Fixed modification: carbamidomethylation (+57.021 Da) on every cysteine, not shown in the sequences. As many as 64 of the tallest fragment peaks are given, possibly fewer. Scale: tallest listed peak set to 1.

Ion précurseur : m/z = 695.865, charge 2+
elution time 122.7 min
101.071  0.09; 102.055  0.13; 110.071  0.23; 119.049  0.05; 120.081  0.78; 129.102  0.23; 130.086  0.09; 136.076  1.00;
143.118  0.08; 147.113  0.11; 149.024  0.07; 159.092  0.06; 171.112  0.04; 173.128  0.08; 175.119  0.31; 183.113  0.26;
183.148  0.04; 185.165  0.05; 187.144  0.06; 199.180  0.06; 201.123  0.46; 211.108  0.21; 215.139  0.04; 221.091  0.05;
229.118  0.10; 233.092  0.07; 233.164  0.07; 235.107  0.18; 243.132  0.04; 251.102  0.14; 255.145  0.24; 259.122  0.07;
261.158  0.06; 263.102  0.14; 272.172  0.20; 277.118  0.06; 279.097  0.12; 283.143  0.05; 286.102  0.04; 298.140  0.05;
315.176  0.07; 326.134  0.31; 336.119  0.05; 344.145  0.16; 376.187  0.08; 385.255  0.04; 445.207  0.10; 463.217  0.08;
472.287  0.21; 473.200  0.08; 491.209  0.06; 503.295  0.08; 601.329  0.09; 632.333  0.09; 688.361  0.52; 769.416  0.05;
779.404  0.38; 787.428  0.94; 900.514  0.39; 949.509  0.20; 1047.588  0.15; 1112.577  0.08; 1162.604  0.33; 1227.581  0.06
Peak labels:
y1 +R 175.12
y2 +P 272.17
y3 +L 385.26
y4 +S 472.29
y5 +E 601.33
y6 +S 688.36
y7 +V 787.43
y8 +I 900.51
y9 +F 1047.59
y10 +D 1162.60
b2 +EV 229.12
b3 +D 344.15
b4 +F 491.21
y2-NH3 255.15
y7-H2O 769.42
b2-H2O 211.11
b3-H2O 326.13
b4-H2O 473.20
a1 102.06
a2 201.12
a4 463.22
internal-FI-CO 233.16
internal-DF-CO 235.11
internal-FI 261.16
internal-DF 263.10
internal-DFI 376.19
immonium F 120.08
Peptide matches:
1) EVDFIVSESLPR (0.99)
Elemental formula: C62H99N15O21
Protein match: F-actin-capping protein subunit alpha (G4LVU9)
Neutral mass: 1389.715 Da
Probably co-isolated: YDYGIFEQSIR (2+), giving b2 279.10, y4 503.30, y5 632.33, y6 779.40, y8 949.51, y9 1112.58

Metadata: Material from Schistosoma mansoni was analysed. Sample details: material: male head; time: adult, 45 days after mouse infection; sex: male. Digested with trypsin.